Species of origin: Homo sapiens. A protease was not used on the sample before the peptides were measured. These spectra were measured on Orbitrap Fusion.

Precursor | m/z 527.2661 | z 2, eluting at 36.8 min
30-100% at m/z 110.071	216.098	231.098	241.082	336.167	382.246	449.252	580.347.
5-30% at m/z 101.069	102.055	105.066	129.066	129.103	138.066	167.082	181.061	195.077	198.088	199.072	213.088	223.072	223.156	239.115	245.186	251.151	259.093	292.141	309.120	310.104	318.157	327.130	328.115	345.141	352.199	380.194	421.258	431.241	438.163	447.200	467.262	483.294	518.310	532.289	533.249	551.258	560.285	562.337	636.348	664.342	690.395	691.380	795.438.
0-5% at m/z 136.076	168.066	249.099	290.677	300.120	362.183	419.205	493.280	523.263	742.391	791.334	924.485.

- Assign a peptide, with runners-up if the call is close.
  EESQPTHLI (99%)

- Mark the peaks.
  y5 at 580.347, int(PTHL) at 449.252, int(PTH) at 336.167, y3 at 382.246, b2-H2O at 241.082, a2 at 231.098, int(SQ) at 216.098, immonium H at 110.071, int(HL) at 251.151, int(ESQ-H2O) at 327.130, y6-NH3 at 691.380, int(PTH-H2O) at 318.157, y7 at 795.438, b3-H2O at 328.115, b2 at 259.093, int(SQ-H2O) at 198.088, y4 at 483.294, a1 at 102.055, int(ESQ) at 345.141, int(HL-CO) at 223.156, y5-H2O at 562.337, int(THL) at 352.199, int(TH) at 239.115, y6-H2O at 690.395, y2 at 245.186, b7-H2O at 791.334, y5++ at 290.677, y8 at 924.485

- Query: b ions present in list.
  b2.